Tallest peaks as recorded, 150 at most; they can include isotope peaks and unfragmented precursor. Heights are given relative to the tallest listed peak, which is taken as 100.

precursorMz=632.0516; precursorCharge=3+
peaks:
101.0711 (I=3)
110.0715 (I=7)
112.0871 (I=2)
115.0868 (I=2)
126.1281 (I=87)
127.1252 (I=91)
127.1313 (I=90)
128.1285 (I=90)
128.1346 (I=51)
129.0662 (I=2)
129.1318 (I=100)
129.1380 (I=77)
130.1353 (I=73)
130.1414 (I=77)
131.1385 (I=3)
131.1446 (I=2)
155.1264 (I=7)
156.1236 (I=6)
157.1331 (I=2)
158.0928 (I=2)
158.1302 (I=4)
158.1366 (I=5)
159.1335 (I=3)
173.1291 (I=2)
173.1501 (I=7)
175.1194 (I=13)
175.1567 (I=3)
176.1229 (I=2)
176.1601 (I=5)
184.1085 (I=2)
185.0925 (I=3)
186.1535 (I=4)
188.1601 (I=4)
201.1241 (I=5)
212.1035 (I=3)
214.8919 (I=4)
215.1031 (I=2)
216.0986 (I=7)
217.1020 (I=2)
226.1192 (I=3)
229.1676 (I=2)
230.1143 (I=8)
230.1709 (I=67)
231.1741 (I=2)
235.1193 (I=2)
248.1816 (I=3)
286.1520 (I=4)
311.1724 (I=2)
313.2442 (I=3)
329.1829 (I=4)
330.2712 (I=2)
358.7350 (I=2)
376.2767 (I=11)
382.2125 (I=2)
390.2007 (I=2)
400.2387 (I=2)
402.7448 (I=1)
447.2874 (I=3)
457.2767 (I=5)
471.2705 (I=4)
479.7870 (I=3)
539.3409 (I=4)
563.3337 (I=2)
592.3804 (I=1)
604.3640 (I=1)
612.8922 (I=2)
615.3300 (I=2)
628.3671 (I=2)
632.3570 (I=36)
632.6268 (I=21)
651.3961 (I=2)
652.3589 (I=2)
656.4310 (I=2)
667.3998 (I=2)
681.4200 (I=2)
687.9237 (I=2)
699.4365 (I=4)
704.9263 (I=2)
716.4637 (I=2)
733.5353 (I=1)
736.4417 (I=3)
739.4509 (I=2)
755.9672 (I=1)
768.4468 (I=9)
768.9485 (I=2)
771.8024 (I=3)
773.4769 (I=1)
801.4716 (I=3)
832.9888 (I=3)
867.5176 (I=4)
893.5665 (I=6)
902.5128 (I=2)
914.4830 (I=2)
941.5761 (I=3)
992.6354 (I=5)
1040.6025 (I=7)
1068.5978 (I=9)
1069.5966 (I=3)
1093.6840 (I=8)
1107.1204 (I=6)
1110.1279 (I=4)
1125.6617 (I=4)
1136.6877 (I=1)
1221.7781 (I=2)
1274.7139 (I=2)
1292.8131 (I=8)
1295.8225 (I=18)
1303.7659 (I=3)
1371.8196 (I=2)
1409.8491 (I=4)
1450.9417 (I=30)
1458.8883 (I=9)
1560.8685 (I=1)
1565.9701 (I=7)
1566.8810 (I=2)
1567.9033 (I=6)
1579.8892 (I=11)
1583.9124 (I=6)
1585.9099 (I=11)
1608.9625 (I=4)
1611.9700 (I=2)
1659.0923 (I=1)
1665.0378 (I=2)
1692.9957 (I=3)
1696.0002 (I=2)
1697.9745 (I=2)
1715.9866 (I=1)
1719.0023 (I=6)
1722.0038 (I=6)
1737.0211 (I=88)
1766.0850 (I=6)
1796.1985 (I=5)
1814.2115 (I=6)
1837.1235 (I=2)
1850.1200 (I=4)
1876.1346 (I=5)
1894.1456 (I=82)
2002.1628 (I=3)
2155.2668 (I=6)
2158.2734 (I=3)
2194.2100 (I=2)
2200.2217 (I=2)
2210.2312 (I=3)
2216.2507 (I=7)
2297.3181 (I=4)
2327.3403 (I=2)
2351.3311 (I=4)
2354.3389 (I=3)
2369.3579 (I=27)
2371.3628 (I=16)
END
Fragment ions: y1 (376.2767); y2 (733.5353); y3 (893.5665); y3 2+ (447.2874); y4 (992.6354); y5 (1093.6840); y6 (1450.9417); y7 (1565.9701); y8 (1665.0378); y9 (1766.0850); y10 (1837.1235); b3 (230.1143); b4 (329.1829); b6 (801.4716); b7 (902.5128); b3-H2O (212.1035); b4-H2O (311.1724); a2 (101.0711); a6 (773.4769); precursor (1894.1456); tag ion (230.1709); reporter ion (126.1281); reporter ion (127.1252); reporter ion (127.1313); reporter ion (128.1285); reporter ion (128.1346); reporter ion (129.1318); reporter ion (129.1380); reporter ion (130.1353); reporter ion (130.1414); reporter ion (131.1385); reporter ion (131.1446); tag ion isotope (231.1741)
Possible identities:
1. GATVDK[TMT6plex]TVC[Carbamidomethyl]K[TMT6plex]K[TMT6plex] (very likely)
PTMs: a TMT 6/10/11-plex tag on K6, carbamidomethylation on C9, a TMT 6/10/11-plex tag on K10 and a TMT 6/10/11-plex tag on K11 | Formula: C74[13C]12H151N18[15N]3O23S | Precursor error: +0.2 ppm | Explained intensity: 62% | Bonds covered: 10 of 10

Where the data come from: Source organism: Homo sapiens. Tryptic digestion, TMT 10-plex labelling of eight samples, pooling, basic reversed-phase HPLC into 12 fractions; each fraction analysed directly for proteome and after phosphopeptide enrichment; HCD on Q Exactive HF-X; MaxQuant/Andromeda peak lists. Experimental condition: strain: iPSC line with NKX2-1 GFP and SFTPC tdTomato reporters; material: iPSC-derived alveolar epithelial type 2 cells; genotype: doxycycline-inducible KRAS G12D in AAVS1; extract: whole proteome; tmt mix: doxycycline vs vehicle. The protein sample was treated with trypsin for digestion. Data acquired on Q Exactive HF-X. Multiply charged fragments may be listed at their singly charged m/z, since the data were charge-deconvoluted.